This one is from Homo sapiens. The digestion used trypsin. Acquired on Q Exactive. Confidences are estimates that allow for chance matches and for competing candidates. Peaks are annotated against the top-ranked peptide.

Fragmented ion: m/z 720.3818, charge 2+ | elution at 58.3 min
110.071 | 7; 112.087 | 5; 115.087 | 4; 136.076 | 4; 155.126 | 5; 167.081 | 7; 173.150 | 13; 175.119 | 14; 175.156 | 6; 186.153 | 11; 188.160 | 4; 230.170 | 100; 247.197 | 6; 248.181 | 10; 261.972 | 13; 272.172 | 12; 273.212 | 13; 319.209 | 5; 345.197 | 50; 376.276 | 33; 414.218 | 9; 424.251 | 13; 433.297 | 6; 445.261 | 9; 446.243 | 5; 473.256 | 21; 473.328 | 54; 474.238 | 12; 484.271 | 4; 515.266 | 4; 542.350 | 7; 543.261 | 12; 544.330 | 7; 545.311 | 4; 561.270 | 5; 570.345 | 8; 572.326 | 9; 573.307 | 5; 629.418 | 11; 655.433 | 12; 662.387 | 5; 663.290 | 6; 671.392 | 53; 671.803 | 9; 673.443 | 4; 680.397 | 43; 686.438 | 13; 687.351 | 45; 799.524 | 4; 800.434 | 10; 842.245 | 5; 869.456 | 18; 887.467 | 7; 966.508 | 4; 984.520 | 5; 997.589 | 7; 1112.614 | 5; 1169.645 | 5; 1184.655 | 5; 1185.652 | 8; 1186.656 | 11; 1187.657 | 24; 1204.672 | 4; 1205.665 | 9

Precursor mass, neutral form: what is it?
M = (m/z − 1.00728) × 2 = 1438.749 Da.

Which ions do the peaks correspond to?
376.276: y1
629.418: y4
686.438: y5
799.524: y6
345.197: b1
997.589: y8-H3PO4
414.218: b2-H3PO4
543.261: b3-H3PO4
966.508: b8-H3PO4
671.392: parent-H3PO4++
230.170: whole tag

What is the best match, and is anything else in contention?
* [TMT6plex]-DS[Phospho]ELGPGVK[TMT6plex] - secure

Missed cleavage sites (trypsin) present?
Missed cleavages: none.

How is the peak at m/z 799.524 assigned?
You are looking at y6 at m/z 799.524, which corresponds to the last 6 residues (LGPGVK), charge 1+.

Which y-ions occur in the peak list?
y1, y4, y5 and y6.